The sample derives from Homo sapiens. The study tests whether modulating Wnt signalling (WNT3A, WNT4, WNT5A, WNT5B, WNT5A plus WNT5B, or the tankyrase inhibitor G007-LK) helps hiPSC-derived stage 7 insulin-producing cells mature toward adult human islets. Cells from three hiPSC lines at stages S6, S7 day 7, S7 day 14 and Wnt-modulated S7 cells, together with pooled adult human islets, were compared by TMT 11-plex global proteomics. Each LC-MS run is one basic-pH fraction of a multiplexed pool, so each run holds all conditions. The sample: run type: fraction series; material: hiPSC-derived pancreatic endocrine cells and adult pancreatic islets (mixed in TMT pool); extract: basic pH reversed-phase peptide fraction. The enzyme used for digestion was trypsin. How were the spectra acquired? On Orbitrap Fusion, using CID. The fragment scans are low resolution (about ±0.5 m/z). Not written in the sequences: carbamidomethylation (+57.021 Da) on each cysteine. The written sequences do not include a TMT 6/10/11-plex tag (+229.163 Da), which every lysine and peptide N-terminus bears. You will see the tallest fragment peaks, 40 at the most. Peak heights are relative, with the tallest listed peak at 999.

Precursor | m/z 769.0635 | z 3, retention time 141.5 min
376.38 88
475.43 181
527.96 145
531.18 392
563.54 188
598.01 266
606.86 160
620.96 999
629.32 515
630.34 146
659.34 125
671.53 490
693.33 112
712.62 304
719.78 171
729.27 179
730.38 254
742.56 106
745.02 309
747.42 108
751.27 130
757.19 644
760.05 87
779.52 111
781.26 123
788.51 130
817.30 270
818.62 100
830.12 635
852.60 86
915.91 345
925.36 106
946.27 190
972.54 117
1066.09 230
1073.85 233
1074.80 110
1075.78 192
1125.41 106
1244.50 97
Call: ITGLDPVEASFESTPEEVR 0.90
Mods: only the fixed ones; Elemental formula: C98[13C]4H162N23[15N]O36; Monoisotopic mass: 2304.1688 Da; Bonds covered: 9 of 18; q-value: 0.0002; Protein's organism: Homo sapiens; Precursor neutral mass: 2304.169 Da; Residues whose order the peaks leave open: I1-D5, P6-V7, E8-A9, P15-V18
What each peak is:
376.38 88 = n/a
475.43 181 = n/a
527.96 145 = n/a
531.18 392 = n/a
563.54 188 = b(9)++
598.01 266 = b(10)-H2O++
606.86 160 = b(10)++
620.96 999 = n/a
629.32 515 = y(5)
630.34 146 = y(5) iso1
659.34 125 = n/a
671.53 490 = b(11)-H2O++
693.33 112 = n/a
712.62 304 = n/a
719.78 171 = n/a
729.27 179 = b(5)
730.38 254 = y(6)
742.56 106 = n/a
745.02 309 = b(12)++
747.42 108 = n/a
751.27 130 = n/a
757.19 644 = n/a
760.05 87 = n/a
779.52 111 = b(13)-H2O++
781.26 123 = n/a
788.51 130 = b(13)++
817.30 270 = y(7)
818.62 100 = n/a
830.12 635 = b(14)-H2O++
852.60 86 = n/a
915.91 345 = n/a
925.36 106 = b(7)
946.27 190 = y(8)
972.54 117 = n/a
1066.09 230 = b(18)++
1073.85 233 = n/a
1074.80 110 = n/a
1075.78 192 = n/a
1125.41 106 = b(9)
1244.50 97 = n/a